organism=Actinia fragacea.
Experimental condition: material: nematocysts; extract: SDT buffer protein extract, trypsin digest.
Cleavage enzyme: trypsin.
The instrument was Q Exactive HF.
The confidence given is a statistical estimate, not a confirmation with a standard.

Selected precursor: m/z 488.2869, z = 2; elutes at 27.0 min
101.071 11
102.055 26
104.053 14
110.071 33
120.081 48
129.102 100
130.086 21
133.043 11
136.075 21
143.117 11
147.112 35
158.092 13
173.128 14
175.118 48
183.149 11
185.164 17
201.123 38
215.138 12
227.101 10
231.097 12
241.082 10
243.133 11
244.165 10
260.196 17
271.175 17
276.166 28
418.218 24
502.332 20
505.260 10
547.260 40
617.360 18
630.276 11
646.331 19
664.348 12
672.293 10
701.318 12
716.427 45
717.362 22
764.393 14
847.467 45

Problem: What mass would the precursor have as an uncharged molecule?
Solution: The neutral mass is 974.559 Da, from (m/z − 1.00728) × 2.

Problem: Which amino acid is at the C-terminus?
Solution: Residue: arginine (R).

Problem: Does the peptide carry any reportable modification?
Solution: Nope.

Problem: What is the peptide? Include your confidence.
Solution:
1. KMVDIITR | 0.99

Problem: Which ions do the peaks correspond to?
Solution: 104.053: immonium M, 158.092: y1-NH3, 175.118: y1, 276.166: y2, 502.332: y4, 617.360: y5, 716.427: y6, 847.467: y7

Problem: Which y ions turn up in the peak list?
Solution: y1, y2, y4, y5, y6 and y7.

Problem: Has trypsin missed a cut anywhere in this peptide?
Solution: Uncut after K1; total 1.